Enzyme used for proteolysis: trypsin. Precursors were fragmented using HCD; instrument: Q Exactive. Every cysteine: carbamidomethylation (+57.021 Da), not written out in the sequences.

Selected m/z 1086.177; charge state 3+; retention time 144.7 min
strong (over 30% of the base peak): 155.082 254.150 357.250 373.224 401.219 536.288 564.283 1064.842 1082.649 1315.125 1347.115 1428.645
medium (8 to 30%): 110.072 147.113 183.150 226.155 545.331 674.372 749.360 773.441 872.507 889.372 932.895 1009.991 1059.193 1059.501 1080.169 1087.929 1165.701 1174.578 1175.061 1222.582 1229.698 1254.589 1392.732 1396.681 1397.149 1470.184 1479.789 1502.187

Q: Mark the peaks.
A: 254.15 is b(3) | 357.25 is y(3) | 155.08 is b(2) | 1082.65 is y(10) | 401.22 is b(4) | 1064.84 is p-CH4SO+++ | 373.22 is a(4) | 1347.12 is y(24)++ | 564.28 is b(5) | 536.29 is a(5) | 1315.13 is y(24)-CH4SO++ | 1428.65 is y(25)++ | 1087.93 is b(19)++ | 545.33 is y(5) | 226.16 is a(3) | 1254.59 is y(22)++ | 773.44 is y(7) | 147.11 is y(1) | 1080.17 is p-H2O+++ | 889.37 is b(16)++ | 674.37 is y(6) | 932.90 is b(17)++ | 1479.79 is y(13) | 110.07 is immonium H | 1502.19 is y(26)++ | 1222.58 is y(22)-CH4SO++ | 872.51 is y(8) | 1470.18 is y(26)-CH4SO++ | 749.36 is b(7) | 1174.58 is y(21)++ | 1392.73 is y(12) | 1009.99 is y(18)++ | 1229.70 is y(11)

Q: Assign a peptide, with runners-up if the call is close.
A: {"PGVFYGQCSEICGANHSYM(ox)PIVVESTPLK": 0.99}

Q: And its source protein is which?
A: Cytochrome c oxidase subunit 2 (MT-CO2, P18944, Gallus gallus), residues 188 to 216 (not unique: other genes encoding it, 1).

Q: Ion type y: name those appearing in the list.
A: y1, y3, y5, y6, y7, y8, y10, y11, y12, y13, y18, y21, y22, y24, y25 and y26.